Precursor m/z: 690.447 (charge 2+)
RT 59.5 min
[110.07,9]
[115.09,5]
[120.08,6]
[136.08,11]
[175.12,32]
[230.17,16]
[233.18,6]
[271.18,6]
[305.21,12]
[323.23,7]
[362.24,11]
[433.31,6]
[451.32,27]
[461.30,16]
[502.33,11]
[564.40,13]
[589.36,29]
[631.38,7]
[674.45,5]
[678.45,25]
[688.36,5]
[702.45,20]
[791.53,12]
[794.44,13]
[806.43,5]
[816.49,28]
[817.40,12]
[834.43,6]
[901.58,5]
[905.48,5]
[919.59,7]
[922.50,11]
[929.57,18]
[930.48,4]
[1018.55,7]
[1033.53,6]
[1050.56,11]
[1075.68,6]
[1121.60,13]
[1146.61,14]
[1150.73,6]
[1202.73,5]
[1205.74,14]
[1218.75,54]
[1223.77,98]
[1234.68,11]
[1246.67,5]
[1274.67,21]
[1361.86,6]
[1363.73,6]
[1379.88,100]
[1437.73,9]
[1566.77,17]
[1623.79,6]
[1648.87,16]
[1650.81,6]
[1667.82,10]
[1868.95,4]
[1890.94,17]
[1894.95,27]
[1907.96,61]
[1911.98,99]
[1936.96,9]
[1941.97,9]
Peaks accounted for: 451.32 [y1]; 564.40 [y2]; 678.45 [y3]; 791.53 [y4]; 919.59 [y5]; 362.24 [b1]; 461.30 [b2]; 589.36 [b3]; 702.45 [b4]; 816.49 [b5]; 929.57 [b6]; 433.31 [a2]; 674.45 [a4]; 901.58 [a6]; 1379.88 [p]; 305.21 [whole tag]
Top candidate: (tmtpro)-GVQINIK(tmtpro) [0.99]
Modified residues: a TMTpro tag on the N-terminus and a TMTpro tag on K7; Share of listed intensity explained: 31%; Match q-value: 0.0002; Organism: Rattus norvegicus; Measured neutral mass: 1378.879 Da

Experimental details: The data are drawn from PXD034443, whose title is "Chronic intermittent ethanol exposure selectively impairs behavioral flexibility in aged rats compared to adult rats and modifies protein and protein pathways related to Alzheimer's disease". Derived from Rattus norvegicus. The sample: material: hippocampus; time: young adult (8 weeks old at start); tmt mix: ethanol gavage and water gavage rats; fraction: 14. Proteins were subjected to digestion with trypsin. Source instrument: Q Exactive HF.